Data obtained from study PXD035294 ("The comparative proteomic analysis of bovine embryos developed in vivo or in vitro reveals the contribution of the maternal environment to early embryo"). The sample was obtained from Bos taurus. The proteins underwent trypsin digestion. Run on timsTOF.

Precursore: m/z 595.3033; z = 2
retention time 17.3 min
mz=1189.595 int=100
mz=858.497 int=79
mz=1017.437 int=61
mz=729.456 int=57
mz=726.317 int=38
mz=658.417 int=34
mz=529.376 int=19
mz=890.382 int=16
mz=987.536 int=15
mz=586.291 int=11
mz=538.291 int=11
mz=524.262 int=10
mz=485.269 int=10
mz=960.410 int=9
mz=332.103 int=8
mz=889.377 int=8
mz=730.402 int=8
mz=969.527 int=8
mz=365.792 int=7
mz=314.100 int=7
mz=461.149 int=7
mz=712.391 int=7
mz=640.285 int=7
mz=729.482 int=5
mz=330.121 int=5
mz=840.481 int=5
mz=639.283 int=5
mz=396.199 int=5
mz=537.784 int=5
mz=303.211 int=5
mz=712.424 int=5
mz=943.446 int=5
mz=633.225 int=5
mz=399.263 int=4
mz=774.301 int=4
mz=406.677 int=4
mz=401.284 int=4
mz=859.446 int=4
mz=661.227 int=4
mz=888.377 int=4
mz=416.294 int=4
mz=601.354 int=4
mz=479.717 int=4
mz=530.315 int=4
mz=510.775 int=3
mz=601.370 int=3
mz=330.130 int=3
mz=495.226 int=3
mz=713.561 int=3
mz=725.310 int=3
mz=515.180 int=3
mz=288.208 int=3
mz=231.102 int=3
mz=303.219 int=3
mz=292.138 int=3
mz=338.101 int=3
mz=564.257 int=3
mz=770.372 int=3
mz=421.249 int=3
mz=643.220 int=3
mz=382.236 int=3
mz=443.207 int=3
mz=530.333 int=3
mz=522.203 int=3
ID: DSEEAEIIRK
Probability correct: 0.99
Competing matches: none in contention
Formula: C49H84N14O20; Matched intensity: 58%; Bond coverage: 8 of 9; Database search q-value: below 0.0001; From protein: Poly [ADP-ribose] polymerase 1 (PARP1, P18493); Position in protein: 809-818; Precursor neutral mass: 1188.592 Da; Residues whose order the peaks leave open: R9-K10
Peak annotations: 303.211 is y2, 416.294 is y3, 529.376 is y4, 658.417 is y5, 729.456 is y6, 858.497 is y7, 987.536 is y8, 537.784 is y9(2+), 332.103 is b3, 461.149 is b4, 661.227 is b6, 774.301 is b7, 399.263 is y3-17, 712.424 is y6-17, 840.481 is y7-18, 969.527 is y8-18, 485.269 is y8-18(2+), 314.100 is b3-18, 643.220 is b6-18, 633.225 is a6, 586.291 is precursor-18(2+), 1189.595 is precursor, 443.207 is int EAEI